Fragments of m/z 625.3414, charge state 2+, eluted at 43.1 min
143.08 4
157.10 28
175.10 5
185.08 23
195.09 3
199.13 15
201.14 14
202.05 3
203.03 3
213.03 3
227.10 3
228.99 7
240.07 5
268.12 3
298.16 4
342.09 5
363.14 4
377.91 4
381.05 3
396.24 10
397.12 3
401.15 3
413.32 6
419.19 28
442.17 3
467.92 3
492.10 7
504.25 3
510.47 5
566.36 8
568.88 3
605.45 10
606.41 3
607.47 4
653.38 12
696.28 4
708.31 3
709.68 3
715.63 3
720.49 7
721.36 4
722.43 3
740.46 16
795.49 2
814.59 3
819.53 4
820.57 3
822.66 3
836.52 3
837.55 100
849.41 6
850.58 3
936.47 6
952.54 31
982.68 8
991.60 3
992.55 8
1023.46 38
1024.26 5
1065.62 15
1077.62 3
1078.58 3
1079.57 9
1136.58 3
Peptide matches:
1) ALIDPSSGLPNR[Label:13C(6)15N(4)] [high, 99%]
PTMs: a heavy SILAC label on R12
Elemental formula: C47[13C]6H90N12[15N]4O18
Calculated monoisotopic mass: 1248.6702 Da
Backbone bonds with an ion: 6 of 11
Protein match: Proteasome inhibitor PI31 subunit (PSMF1, Q92530)
Protein positions: 220-231
Protein's organism: Homo sapiens
Peaks accounted for:
mz,ion
157.10,a(2)
185.08,y(1) or b(2)
298.16,b(3)
396.24,y(3)
397.12,y(3) M+1
413.32,b(4)
419.19,y(8)²⁺
510.47,b(5)
566.36,y(5)
653.38,y(6)
740.46,y(7)
819.53,y(8)-H2O
836.52,b(9)-H2O
837.55,y(8)
952.54,y(9)
1065.62,y(10) or b(11)

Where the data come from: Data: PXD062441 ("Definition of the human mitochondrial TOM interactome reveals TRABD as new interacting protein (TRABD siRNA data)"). The sample was sourced from Homo sapiens. SILAC-labelled HEK293 Flp-In T-REx cells, siRNA knockdown for 72 h, equal lysate amounts mixed, urea lysis, reduction/alkylation, tryptic in-solution digestion; Vanquish Neo UHPLC coupled to Orbitrap Ascend Tribrid. Sample conditions: strain: HEK293 Flp-In T-REx; material: whole cell lysate; medium: SILAC DMEM high glucose with 10% dialyzed FBS; time: 72 h after siRNA transfection; silac mix: TRABD siRNA versus non-targeting siRNA. Cleavage enzyme: trypsin. Instrument used: Orbitrap Ascend. Fragmentation used: HCD. Fragment m/z values are accurate only to about 0.5.